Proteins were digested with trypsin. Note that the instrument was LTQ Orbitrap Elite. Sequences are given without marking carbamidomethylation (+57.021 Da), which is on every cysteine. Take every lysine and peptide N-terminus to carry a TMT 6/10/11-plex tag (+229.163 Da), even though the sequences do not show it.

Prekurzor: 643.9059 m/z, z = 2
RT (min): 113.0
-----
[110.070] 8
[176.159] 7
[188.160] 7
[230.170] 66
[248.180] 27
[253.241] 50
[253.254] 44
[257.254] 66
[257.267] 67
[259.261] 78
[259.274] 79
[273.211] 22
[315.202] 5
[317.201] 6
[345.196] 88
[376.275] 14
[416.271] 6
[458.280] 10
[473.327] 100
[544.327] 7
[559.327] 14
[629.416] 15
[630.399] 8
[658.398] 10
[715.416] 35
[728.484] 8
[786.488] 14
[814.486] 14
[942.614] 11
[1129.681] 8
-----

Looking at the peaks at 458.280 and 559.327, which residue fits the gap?
The difference is 101.047, which corresponds to threonine (T), residue mass 101.048.

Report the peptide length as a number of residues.
The peptide has 8 residues.

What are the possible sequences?
N(deam)LTVGVPK
Confidence: confident

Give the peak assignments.
y(1) 376.28, y(2) 473.33, y(4) 629.42, y(5) 728.48, y(7) 942.61, b(1) 345.20, b(2) 458.28, b(3) 559.33, b(4) 658.40, b(5) 715.42, b(6) 814.49, a(1) 317.20, a(4) 630.40, a(6) 786.49, cleaved tag 230.17

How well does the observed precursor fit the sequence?
A theoretical m/z of 643.9078 puts the error at -3.0 ppm.

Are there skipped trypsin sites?
No missed sites.